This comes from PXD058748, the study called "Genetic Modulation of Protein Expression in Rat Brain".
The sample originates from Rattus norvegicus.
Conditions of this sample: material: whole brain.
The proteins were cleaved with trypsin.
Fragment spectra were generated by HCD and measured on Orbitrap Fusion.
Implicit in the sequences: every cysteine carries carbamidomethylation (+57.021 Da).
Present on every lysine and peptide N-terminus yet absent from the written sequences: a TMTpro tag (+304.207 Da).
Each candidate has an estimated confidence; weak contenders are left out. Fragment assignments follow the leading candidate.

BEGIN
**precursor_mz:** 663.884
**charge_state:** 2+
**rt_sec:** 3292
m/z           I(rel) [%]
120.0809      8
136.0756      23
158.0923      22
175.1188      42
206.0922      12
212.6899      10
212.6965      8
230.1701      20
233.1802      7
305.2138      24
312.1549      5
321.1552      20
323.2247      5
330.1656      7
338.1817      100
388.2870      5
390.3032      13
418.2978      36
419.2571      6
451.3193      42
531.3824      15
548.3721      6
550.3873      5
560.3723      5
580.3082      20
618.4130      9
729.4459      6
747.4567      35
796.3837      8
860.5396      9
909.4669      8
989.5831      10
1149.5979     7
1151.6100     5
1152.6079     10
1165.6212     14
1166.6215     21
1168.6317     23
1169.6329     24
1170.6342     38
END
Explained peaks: 136.0756 immonium Y | 158.0923 y1-NH3 | 175.1188 y1 | 305.2138 tag ion | 312.1549 internal ISE-H2O | 321.1552 y2-NH3 | 330.1656 internal ISE | 338.1817 y2 | 390.3032 a1 | 418.2978 b1 | 531.3824 b2 | 580.3082 y4 | 618.4130 b3 | 729.4459 b4-H2O | 747.4567 b4 | 796.3837 y6 | 860.5396 b5 | 909.4669 y7 | 989.5831 b6
Assignment: LISEIEYR, confident
Monoisotopic mass: 1325.7516 Da
Explained intensity: 59%
Bonds covered: 7 of 7
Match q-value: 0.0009
Measured neutral mass: 1325.753 Da